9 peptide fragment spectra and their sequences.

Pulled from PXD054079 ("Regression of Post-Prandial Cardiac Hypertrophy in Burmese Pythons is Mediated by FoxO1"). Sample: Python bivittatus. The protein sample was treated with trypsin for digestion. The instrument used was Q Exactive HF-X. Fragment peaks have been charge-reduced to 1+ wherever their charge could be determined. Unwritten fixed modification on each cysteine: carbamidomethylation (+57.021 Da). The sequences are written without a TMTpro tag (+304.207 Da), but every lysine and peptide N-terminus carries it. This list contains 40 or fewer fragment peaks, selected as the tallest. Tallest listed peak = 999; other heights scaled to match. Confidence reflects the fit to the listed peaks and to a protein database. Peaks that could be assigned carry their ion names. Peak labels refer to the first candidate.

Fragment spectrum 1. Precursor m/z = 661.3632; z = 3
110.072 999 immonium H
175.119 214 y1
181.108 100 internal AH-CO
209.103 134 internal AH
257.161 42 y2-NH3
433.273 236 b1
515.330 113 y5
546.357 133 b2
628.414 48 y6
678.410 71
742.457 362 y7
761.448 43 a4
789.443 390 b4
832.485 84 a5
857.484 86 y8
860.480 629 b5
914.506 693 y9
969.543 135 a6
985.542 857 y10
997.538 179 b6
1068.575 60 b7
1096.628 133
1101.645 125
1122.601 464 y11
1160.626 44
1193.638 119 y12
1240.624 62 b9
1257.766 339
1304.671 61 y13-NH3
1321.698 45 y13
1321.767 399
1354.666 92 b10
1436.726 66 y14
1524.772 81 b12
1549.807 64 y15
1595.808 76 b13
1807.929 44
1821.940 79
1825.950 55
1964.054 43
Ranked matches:
* QLDQAHAGDNLGALVR	0.99
PTMs: only the fixed ones
Chemical formula: C78[13C]7H141N25[15N]2O27
Explained intensity: 83%
Neutral mass: 1981.068 Da

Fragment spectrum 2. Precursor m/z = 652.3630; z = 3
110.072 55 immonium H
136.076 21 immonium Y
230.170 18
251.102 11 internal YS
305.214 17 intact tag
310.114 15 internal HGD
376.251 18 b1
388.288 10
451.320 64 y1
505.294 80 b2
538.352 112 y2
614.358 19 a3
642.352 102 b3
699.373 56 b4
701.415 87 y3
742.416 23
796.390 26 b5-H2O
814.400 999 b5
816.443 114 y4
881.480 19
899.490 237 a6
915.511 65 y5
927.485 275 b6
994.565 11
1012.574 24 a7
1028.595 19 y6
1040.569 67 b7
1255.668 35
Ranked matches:
* AEHGDILVDYSK	0.99
PTMs: only the fixed ones
Chemical formula: C75[13C]14H141N17[15N]4O27
Explained intensity: 96%
Neutral mass: 1954.067 Da

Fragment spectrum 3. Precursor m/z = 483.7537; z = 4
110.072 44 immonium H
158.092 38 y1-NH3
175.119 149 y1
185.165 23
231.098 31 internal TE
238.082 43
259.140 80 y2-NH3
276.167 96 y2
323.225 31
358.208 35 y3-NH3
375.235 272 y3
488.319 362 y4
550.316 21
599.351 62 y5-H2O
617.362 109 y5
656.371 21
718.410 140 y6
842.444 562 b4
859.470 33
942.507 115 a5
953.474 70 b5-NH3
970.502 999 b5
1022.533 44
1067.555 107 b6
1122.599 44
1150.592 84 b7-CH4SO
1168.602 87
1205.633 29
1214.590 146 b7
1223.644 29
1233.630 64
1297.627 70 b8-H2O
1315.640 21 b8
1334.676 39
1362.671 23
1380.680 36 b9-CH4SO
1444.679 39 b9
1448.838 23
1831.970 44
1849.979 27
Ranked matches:
* ERHDQPM[Oxidation]TEIVTR	0.99
PTMs: oxidation on M7
Chemical formula: C74[13C]7H135N23[15N]2O27S
Explained intensity: 85%
Neutral mass: 1930.986 Da

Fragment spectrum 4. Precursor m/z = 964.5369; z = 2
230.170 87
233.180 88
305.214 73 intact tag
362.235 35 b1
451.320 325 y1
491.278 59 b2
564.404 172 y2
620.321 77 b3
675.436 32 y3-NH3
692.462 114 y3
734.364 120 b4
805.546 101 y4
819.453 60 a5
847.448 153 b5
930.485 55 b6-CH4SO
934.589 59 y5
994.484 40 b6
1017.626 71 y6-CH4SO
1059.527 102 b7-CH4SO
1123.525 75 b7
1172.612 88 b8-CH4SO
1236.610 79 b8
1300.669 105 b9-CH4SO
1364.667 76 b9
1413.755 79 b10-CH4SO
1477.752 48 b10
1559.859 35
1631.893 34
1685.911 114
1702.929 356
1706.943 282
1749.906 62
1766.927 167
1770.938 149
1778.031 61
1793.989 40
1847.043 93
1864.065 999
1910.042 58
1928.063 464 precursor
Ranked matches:
* GEENLM[Oxidation]ELQIK	0.99
PTMs: oxidation on M6
Chemical formula: C71[13C]14H144N16[15N]4O27S
Explained intensity: 50%
Neutral mass: 1927.059 Da

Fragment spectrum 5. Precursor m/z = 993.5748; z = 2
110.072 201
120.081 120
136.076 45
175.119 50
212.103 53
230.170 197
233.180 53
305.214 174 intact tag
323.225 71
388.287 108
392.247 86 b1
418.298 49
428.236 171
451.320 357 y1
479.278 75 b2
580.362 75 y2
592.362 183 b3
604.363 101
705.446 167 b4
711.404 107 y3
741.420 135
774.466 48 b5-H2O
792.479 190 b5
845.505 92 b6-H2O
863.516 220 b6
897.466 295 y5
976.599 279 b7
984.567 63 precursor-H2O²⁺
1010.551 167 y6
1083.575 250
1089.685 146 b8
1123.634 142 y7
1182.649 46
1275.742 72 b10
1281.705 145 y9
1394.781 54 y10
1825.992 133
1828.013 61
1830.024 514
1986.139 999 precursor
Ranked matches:
* SSLLSALLGEMEK	0.99
PTMs: only the fixed ones
Chemical formula: C75[13C]14H154N16[15N]4O27S
Explained intensity: 64%
Neutral mass: 1985.135 Da

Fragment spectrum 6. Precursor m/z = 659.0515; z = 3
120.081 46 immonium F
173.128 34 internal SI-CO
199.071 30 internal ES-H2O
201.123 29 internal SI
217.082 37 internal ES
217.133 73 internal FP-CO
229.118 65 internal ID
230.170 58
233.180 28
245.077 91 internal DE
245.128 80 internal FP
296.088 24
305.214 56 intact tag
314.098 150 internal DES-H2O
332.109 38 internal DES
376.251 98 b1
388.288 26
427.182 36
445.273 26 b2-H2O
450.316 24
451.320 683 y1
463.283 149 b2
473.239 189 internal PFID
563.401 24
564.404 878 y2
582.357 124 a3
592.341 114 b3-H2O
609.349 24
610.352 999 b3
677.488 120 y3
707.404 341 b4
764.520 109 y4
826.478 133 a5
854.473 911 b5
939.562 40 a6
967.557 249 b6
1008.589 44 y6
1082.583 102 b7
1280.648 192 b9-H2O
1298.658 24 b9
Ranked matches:
* ASFPFIDESILK	0.99
PTMs: only the fixed ones
Chemical formula: C81[13C]14H149N15[15N]4O25
Explained intensity: 96%
Neutral mass: 1974.133 Da

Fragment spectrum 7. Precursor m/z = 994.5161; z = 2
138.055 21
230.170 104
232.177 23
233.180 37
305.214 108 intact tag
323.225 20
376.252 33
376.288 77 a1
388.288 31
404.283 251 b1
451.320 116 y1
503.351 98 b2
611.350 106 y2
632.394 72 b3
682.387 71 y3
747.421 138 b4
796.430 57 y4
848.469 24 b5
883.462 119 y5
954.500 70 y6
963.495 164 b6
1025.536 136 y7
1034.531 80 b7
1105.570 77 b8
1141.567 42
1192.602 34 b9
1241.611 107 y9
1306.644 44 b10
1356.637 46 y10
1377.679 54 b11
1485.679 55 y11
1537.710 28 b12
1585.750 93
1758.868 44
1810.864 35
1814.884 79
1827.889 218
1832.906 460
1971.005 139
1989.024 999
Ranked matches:
* VVEDTDAASNACK	0.99
PTMs: only the fixed ones
Chemical formula: C70[13C]14H140N18[15N]4O30S
Explained intensity: 47%
Neutral mass: 1987.018 Da

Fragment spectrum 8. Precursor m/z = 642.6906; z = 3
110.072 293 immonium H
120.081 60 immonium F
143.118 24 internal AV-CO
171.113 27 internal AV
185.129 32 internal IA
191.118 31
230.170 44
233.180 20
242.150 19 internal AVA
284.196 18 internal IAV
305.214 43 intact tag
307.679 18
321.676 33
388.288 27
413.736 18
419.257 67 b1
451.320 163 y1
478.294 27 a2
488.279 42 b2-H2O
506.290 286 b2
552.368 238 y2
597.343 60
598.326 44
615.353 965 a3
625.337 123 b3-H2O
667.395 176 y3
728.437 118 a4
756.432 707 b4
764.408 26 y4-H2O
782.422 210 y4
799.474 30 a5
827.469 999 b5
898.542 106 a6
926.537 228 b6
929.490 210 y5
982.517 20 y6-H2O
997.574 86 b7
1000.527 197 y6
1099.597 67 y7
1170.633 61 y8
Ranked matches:
* NSHIAVAFDDTK	0.99
PTMs: only the fixed ones
Chemical formula: C73[13C]14H138N18[15N]4O26
Explained intensity: 95%
Neutral mass: 1925.050 Da

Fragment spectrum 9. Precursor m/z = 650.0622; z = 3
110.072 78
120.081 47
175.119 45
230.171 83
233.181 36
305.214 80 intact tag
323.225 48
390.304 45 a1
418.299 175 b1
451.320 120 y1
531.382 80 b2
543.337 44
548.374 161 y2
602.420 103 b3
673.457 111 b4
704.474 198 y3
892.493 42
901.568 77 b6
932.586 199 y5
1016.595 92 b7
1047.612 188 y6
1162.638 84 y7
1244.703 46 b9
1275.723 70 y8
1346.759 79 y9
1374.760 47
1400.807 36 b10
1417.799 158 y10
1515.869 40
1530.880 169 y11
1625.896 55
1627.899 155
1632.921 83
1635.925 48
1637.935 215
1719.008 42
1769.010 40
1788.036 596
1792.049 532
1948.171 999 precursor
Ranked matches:
* LLAAIDDLDRPK	0.99
PTMs: only the fixed ones
Chemical formula: C75[13C]14H152N18[15N]4O25
Explained intensity: 59%
Neutral mass: 1947.165 Da